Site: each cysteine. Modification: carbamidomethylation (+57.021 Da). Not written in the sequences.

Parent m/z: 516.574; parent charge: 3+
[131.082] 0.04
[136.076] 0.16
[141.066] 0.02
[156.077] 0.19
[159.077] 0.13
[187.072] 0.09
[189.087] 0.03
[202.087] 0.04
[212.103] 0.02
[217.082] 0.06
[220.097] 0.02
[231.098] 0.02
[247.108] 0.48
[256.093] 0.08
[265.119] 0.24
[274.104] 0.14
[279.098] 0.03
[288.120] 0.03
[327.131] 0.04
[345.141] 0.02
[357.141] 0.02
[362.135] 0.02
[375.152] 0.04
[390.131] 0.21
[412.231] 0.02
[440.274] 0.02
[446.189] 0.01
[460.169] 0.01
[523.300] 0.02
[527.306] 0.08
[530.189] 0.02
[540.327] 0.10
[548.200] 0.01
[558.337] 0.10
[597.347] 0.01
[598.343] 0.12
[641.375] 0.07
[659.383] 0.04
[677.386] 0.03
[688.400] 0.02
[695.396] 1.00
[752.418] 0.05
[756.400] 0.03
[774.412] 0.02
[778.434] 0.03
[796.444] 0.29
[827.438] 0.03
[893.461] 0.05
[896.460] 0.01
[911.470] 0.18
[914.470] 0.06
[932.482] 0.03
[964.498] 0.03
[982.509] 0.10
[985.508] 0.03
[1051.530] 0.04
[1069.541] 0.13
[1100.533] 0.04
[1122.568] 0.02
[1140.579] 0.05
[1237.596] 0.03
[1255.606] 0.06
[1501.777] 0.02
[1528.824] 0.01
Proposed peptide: EYDASADTPASRKH
Confidence: confident
Modified residues: none | Chemical formula: C64H98N20O25 | Theoretical neutral mass: 1546.7012 Da | Cleavages seen: 11 of 13 | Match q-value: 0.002 | Protein match: Nop domain-containing protein (nol-58, O45012) | Taxon: Caenorhabditis elegans | Precursor neutral mass: 1546.700 Da | Specificity: one end was not made by the enzyme | Order not fixed by the main ion series: E1-Y2, R12-K13
Annotated peaks: 131.082 internal-AS-CO, 136.076 immonium Y, 141.066 internal-AS-H2O, 156.077 y_1+, 159.077 internal-AS, 187.072 internal-DA, 189.087 internal-DT-CO, 217.082 internal-DT, 256.093 internal-DAS-H2O, 265.119 a_2+, 274.104 internal-DAS, 279.098 internal-YD, 288.120 internal-ADT, 345.141 internal-DASA, 375.152 internal-SADT, 390.131 b_3-H2O+, 412.231 internal-PASR, 440.274 y_3+, 527.306 y_4+, 540.327 internal-PASRK, 548.200 b_5-H2O+, 598.343 y_5+, 677.386 y_6-H2O+, 695.396 y_6+, 778.434 y_7-H2O+, 796.444 y_7+, 893.461 y_8-H2O+, 911.470 y_8+, 964.498 y_9-H2O+, 982.509 y_9+, 1051.530 y_10-H2O+, 1069.541 y_10+, 1122.568 y_11-H2O+, 1140.579 y_11+, 1237.596 y_12-H2O+, 1255.606 y_12+

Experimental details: This sample is of Caenorhabditis elegans origin. Experimental condition: strain: syp-4::ha(ie29); gfp::cosa-1(meIs8); genotype: HA-tagged SYP-4, GFP-tagged COSA-1; material: meiotic nuclei from germline; time: young adult (48 hours after L1); medium: peptone-enriched nematode growth medium with E. coli OP50; treatment: bait: anti-HA antibody (SYP-4::HA); extract: anti-HA immunoprecipitation, in-gel digestion. The proteins were cleaved with chymotrypsin.